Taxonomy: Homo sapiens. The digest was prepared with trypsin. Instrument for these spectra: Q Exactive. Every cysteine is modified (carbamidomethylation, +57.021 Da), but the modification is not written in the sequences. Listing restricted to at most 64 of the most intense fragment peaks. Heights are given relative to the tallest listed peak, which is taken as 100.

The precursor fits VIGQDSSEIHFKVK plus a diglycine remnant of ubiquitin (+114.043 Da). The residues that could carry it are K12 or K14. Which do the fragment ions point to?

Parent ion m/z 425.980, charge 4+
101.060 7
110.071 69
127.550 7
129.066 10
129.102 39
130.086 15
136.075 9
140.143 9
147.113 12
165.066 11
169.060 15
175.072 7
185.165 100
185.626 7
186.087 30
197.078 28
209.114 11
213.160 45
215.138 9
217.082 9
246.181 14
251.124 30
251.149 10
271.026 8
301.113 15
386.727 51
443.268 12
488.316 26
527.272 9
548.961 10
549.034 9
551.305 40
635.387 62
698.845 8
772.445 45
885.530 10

Evidence: y1 at 147.113 and y2 at 246.181. Fits K12. Does not fit K14. Modification site K12, peptide VIGQDSSEIHFK[+114.0429]VK.

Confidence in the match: very strong
What each peak is: 110.071 -> immonium H; 129.102 -> y1-H2O; 130.086 -> y1-NH3; 147.113 -> y1; 175.072 -> int. SS; 185.165 -> a2; 186.087 -> int. GQ; 213.160 -> b2; 217.082 -> int. SE; 246.181 -> y2; 251.149 -> int. IH; 301.113 -> int. GQD; 386.727 -> y5++; 443.268 -> y6++; 488.316 -> y3; 527.272 -> int. HFK[+114.0429]; 551.305 -> y8++; 635.387 -> y4; 772.445 -> y5; 885.530 -> y6